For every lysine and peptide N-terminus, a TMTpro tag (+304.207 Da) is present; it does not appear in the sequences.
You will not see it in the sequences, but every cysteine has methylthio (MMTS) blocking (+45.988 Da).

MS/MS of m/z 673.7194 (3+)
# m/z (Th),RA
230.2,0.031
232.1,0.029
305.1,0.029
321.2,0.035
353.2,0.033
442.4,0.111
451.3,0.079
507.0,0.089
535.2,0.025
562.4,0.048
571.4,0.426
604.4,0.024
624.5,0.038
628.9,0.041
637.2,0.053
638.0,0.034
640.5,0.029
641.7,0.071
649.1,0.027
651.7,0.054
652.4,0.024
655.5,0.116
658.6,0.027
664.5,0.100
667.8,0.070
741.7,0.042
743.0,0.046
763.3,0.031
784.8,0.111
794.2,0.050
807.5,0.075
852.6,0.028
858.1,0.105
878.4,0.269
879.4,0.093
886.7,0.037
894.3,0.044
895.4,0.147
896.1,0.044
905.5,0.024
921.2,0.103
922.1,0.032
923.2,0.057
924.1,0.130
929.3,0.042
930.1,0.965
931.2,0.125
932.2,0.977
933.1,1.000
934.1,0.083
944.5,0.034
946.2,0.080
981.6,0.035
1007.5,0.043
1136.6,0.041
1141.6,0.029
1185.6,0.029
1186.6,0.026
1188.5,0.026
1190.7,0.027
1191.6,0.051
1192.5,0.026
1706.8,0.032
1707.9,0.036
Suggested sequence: TEEVDEEKK
Assignment confidence: high, 99%
Modifications: only the fixed ones | Chemical formula: C69[13C]21H150N14[15N]6O30 | Error: +0.5 ppm | Backbone bonds with an ion: 8 of 8 | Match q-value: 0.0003 | From protein: Tyrosine-protein kinase BAZ1B (BAZ1B, Q9UIG0) | Order taken from the database: none
Assignments: y2(2+) = 442.4, y1 = 451.3, y3(2+) = 507.0, b2 = 535.2, y4-H2O(2+) = 562.4, y4(2+) = 571.4, y5(2+) = 628.9, b3 = 664.5, y7(2+) = 743.0, b4 = 763.3, b8(2+) = 784.8, y8(2+) = 807.5, b5 = 878.4, b5 isotope = 879.4, b6 = 1007.5, b7 = 1136.6, y4 = 1141.6

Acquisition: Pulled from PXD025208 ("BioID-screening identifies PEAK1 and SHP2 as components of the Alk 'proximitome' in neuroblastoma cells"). Biological source: Homo sapiens. Sample conditions: strain: neuroblastoma cell line expressing inducible ALK-BirA*; material: cells; extract: streptavidin pull-down of biotinylated proteins. The proteins underwent trypsin digestion. Spectra were recorded on Orbitrap Fusion Lumos using CID fragmentation. Fragment tolerance: 0.5 m/z.